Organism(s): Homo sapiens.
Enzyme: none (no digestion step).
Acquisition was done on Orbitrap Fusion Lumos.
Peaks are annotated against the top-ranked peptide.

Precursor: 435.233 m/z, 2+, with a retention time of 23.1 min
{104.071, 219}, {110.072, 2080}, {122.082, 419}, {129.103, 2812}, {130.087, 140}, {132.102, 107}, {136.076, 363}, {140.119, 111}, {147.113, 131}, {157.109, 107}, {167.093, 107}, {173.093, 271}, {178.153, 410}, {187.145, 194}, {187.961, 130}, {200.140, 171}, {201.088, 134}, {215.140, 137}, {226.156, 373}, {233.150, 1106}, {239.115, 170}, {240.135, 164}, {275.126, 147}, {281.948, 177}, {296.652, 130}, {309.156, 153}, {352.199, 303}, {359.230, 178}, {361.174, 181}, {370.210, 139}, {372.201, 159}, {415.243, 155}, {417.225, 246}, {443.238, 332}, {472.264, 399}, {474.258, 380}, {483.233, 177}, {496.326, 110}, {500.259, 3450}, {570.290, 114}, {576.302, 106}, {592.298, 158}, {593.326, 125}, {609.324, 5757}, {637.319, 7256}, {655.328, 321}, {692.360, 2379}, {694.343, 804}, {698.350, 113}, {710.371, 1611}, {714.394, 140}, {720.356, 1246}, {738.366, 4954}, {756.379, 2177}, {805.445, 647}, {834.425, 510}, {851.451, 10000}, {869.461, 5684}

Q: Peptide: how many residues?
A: 8 residues.

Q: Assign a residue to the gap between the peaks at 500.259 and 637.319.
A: Gap: 137.060 | Match: histidine (H) | Residue mass: 137.059

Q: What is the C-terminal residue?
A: L/I, that is, leucine or isoleucine.

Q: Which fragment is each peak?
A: 132.102: y(1) +L | 233.150: y(2) +T | 370.210: y(3) +H | 372.201: b(3) +RSQ | 443.238: b(4) +A | 500.259: b(5) +G | 637.319: b(6) +H | 738.366: b(7) +T | 215.140: y(2)-H2O | 352.199: y(3)-H2O | 483.233: b(5)-NH3 | 720.356: b(7)-H2O | 361.174: b(7)-NH3++ | 415.243: a(4) | 472.264: a(5) | 609.324: a(6) | 710.371: a(7) | 869.461: precursor | 110.072: H immonium

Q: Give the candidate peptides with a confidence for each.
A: RSQAGHTL
Certainty: 0.95